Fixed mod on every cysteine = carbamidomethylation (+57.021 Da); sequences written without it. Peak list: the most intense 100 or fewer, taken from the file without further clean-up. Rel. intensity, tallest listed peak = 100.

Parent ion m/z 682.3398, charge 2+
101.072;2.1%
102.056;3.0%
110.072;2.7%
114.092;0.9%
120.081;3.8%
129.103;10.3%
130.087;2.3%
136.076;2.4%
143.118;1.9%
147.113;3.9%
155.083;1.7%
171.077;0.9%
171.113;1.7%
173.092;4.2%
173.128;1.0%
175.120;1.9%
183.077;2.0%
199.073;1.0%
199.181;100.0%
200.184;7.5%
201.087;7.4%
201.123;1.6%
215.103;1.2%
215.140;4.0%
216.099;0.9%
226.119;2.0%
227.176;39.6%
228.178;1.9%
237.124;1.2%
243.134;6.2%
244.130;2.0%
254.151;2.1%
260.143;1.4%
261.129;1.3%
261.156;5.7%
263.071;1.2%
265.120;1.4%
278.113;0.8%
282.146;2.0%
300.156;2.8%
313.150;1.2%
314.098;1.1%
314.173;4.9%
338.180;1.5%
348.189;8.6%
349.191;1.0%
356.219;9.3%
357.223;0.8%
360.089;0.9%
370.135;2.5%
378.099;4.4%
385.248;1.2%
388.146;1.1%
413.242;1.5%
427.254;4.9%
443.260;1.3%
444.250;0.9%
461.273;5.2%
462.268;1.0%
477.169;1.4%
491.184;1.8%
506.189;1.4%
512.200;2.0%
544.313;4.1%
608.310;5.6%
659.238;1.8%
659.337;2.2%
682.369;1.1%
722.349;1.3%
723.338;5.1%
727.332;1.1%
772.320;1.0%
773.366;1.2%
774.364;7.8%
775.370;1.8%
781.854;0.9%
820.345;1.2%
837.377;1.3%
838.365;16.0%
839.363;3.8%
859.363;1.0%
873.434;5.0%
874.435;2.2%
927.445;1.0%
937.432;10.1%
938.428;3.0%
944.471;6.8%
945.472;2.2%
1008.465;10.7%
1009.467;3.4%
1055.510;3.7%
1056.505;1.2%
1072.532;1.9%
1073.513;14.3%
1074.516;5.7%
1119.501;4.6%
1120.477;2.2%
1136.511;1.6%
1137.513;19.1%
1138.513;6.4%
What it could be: {"LIEAVDN[Deamidated]M[Oxidation]LSNK": "very strong, 99%"}
Calculated monoisotopic mass: 1362.6701 Da
Mass error: -3.7 ppm
Explained intensity: 87%
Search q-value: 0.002
Precursor neutral mass: 1362.665 Da
Residues whose order the peaks leave open: none
Labelled peaks: 102.056 imm. E, 129.103 y1-H2O, 130.087 y1-NH3, 143.118 int(AV-CO), 147.113 y1, 171.113 int(AV), 173.092 int(EA-CO), 173.128 int(LS-CO), 183.077 int(EA-H2O), 199.181 a2, 200.184 a2 isotope, 201.087 int(EA), 201.123 int(LS), 215.103 int(VD), 215.140 int(IE-CO), 227.176 b2, 228.178 b2 isotope, 243.134 int(IE), 244.130 y2-NH3, 261.129 int(M[Oxidation]L), 261.156 y2, 263.071 int(N[Deamidated]M[Oxidation]), 282.146 int(EAV-H2O), 300.156 int(EAV), 314.173 int(IEA), 348.189 y3, 349.191 y3 isotope, 356.219 b3, 357.223 b3 isotope, 378.099 int(DN[Deamidated]M[Oxidation]), 413.242 int(IEAV), 427.254 b4, 443.260 y4-H2O, 444.250 y4-NH3, 461.273 y4, 477.169 int(VDN[Deamidated]M[Oxidation]), 491.184 int(DN[Deamidated]M[Oxidation]L), 544.313 y5-CH4SO, 608.310 y5, 659.337 y6-CH4SO, 723.338 y6, 774.364 y7-CH4SO, 775.370 y7-CH4SO isotope, 820.345 y7-H2O, 838.365 y7, 839.363 y7 isotope, 873.434 y8-CH4SO, 874.435 y8-CH4SO isotope, 937.432 y8, 938.428 y8 isotope, 944.471 y9-CH4SO, 945.472 y9-CH4SO isotope, 1008.465 y9, 1009.467 y9 isotope, 1073.513 y10-CH4SO, 1074.516 y10-CH4SO isotope, 1119.501 y10-H2O, 1120.477 y10-NH3, 1137.513 y10, 1138.513 y10 isotope

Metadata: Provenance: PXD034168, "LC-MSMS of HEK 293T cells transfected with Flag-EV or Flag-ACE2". Derived from Homo sapiens. Conditions of this sample: strain: HEK293T; material: cell lysate; genotype: Flag empty vector; treatment: bait: none (Flag empty vector control); extract: anti-FLAG M2 immunoprecipitation, whole gel lane. Protein digestion was performed with trypsin. Instrument: Q Exactive HF, HCD.